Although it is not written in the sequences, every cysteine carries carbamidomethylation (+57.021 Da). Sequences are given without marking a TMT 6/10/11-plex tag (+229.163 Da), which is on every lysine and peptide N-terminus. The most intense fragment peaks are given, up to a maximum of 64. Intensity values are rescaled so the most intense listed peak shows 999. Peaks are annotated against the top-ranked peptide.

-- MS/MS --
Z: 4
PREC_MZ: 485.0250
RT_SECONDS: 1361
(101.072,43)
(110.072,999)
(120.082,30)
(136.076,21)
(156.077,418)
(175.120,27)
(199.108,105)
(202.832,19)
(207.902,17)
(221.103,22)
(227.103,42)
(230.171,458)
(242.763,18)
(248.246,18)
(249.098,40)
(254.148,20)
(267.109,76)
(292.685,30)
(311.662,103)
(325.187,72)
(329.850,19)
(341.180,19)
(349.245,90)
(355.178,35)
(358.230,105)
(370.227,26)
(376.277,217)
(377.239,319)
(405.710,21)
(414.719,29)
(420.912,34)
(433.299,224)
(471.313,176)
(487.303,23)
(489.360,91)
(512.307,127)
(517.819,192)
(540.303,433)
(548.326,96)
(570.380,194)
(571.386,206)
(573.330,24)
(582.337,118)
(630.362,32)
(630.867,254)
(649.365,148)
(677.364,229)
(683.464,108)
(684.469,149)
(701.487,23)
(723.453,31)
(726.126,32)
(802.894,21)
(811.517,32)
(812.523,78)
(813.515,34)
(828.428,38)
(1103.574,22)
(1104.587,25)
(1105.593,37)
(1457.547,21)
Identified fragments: 376.28 -> y1 +K, 433.30 -> y2 +G, 548.33 -> y3 +D, 517.82 -> y5(2+) +KE, 582.34 -> y6(2+) +E, 377.24 -> b1 +F, 540.30 -> b2 +Y, 677.36 -> b3 +H, 630.87 -> b6(2+) +PEK, 420.91 -> b6(3+), 573.33 -> y6-H2O(2+), 349.25 -> a1, 512.31 -> a2, 649.37 -> a3, 199.11 -> internal PE-CO, 227.10 -> internal PE, 828.43 -> internal PEKED, 110.07 -> imm. H, 120.08 -> imm. F, 136.08 -> imm. Y, 230.17 -> tag ion
What it could be: {"FYHPEKEDGK": "very strong"}
Mods: only the fixed ones; Molecular formula: C81[13C]12H140N17[15N]3O24; Monoisotopic mass: 1936.0663 Da; Matched intensity: 63%; Backbone bonds with an ion: 9 of 9; Organism: Homo sapiens; Neutral mass: 1936.071 Da

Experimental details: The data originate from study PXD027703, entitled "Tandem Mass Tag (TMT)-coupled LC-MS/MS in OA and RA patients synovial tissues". organism=Homo sapiens. The sample: run type: fraction series; material: synovial tissue; mixed groups: rheumatoid arthritis pools and osteoarthritis pools; extract: high pH reversed-phase peptide fraction. Proteins were subjected to digestion with trypsin. Precursors were fragmented using HCD; instrument: Q Exactive.